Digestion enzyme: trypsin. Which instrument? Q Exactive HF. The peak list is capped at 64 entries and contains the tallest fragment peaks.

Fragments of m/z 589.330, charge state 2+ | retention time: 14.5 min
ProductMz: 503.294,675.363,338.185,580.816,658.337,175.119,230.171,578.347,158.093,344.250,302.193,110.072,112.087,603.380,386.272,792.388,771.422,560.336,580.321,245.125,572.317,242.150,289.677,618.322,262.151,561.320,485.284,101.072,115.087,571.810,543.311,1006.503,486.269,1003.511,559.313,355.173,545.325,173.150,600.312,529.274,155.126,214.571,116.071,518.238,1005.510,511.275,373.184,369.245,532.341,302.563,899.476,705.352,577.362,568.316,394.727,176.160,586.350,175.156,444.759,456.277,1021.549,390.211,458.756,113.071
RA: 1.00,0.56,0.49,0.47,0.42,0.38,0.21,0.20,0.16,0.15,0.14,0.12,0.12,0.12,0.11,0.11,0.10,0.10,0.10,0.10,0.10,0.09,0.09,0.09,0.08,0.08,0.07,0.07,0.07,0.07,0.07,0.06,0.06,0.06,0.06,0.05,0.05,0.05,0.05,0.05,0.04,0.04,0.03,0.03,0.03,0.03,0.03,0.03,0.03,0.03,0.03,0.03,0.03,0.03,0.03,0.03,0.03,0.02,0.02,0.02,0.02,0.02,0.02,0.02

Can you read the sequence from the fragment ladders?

Precursor record: m/z 589.330 | charge 2+ | neutral mass 1176.645 Da.

The y series is read from the C-terminus and starts from water plus a proton (19.018):
y1 175.119: +156.101 = R
y2 262.151: +87.032 = S
y3 390.211: +128.060 = Q
y4 503.294: +113.083 = L/I
y5 618.322: +115.028 = maybe D
y6 705.352: +87.030 = S
y7 792.388: +87.036 = S
Remainder from the last y ion to MH+: 385.26 = R with the terminal +229.16

The b series is read from the N-terminus and starts from a proton (1.007):
b1 386.272: +385.265 = R with the terminal +229.16
b3 560.336: +174.064 = maybe S + S
b4 675.363: +115.027 = maybe D

Result: (+229.16)-RSS{115.027}LQSR, incomplete where a mass is shown. L = Leu or Ile.

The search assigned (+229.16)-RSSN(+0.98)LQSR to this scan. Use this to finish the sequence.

115.027 = N(+0.98) (calculated 115.027)
Total: 1176.641 Da calculated, 1176.645 Da from the precursor.

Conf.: 99%
Ions assigned: y4 at 503.294, b4 at 675.363, b4++ at 338.185, parent-NH3++ at 580.816, b4-NH3 at 658.337, y1 at 175.119, intact tag at 230.171, y1-NH3 at 158.093, imm. R-NH3 at 112.087, b1 at 386.272, y7 at 792.388, b5-NH3 at 771.422, b3 at 560.336, parent-H2O++ at 580.321, y2-NH3 at 245.125, internal LQ at 242.150, y5 at 618.322, y2 at 262.151, y4-H2O at 485.284, imm. Q at 101.072, b3-NH3 at 543.311, y4-NH3 at 486.269, y5-H2O at 600.312, y3-NH3 at 373.184, a3 at 532.341, b6-NH3 at 899.476, y6 at 705.352, b5++ at 394.727, b2-NH3 at 456.277, y3 at 390.211, b6++ at 458.756